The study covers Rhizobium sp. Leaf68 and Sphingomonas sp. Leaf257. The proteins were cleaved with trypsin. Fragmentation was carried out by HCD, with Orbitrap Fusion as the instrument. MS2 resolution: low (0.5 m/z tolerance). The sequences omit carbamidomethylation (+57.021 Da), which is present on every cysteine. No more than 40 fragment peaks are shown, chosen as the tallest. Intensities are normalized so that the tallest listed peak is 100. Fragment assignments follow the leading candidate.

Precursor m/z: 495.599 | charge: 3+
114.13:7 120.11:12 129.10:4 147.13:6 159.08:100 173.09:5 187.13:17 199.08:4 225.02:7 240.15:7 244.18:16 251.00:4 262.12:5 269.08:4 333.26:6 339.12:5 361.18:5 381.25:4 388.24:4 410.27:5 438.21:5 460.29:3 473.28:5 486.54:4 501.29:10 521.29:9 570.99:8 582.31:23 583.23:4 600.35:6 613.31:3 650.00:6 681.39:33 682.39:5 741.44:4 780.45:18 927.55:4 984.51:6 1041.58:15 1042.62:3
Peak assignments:
120.11 imm. F
129.10 y(1)-H2O
147.13 y(1)
159.08 a(2)
187.13 b(2)
244.18 y(2) or b(3)
381.25 y(3)
473.28 a(6)
501.29 b(6)
521.29 y(10)²⁺
570.99 y(11)²⁺
582.31 y(5)
583.23 y(5) 13C
650.00 y(13)²⁺
681.39 y(6)
682.39 y(6) 13C
780.45 y(7)
927.55 y(8)
984.51 y(9)
1041.58 y(10)
1042.62 y(10) 13C
Putative peptide: SVGTVGGFVVSNHPK - 99%
Modified residues: none | Calculated monoisotopic mass: 1483.7783 Da | Share of listed intensity explained: 77% | Residues the ladder does not order: S1-V2, G3-T4, S11-N12, H13-P14